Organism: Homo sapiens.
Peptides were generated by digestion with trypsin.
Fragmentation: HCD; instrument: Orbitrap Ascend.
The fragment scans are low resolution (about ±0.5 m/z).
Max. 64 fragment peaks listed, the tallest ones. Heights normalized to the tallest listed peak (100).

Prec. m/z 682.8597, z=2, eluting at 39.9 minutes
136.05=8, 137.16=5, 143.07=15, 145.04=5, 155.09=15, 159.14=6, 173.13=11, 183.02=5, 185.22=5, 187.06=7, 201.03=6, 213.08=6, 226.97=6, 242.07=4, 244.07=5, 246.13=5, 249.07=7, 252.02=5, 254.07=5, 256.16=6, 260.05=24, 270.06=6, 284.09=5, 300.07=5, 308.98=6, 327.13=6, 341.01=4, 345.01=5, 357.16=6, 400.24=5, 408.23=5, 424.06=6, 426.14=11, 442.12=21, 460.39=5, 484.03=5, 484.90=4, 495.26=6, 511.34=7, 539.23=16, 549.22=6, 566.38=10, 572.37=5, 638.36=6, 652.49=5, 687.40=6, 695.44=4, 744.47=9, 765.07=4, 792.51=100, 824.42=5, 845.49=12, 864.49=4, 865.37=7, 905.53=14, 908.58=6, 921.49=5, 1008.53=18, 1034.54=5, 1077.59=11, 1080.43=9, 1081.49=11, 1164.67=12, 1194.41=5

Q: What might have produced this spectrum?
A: EASGDLPEAQIVK[Label:13C(6)15N(2)] (confidence 0.99)

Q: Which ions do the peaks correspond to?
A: {"155.09": "y1", "173.13": "a2", "183.02": "b2-H2O", "201.03": "b2", "254.07": "y2", "260.05": "a3", "270.06": "b3-H2O", "327.13": "b4-H2O", "345.01": "b4", "442.12": "b5-H2O", "495.26": "y4", "539.23": "y10^2+", "566.38": "y5", "695.44": "y6", "792.51": "y7", "905.53": "y8", "1077.59": "y10", "1164.67": "y11"}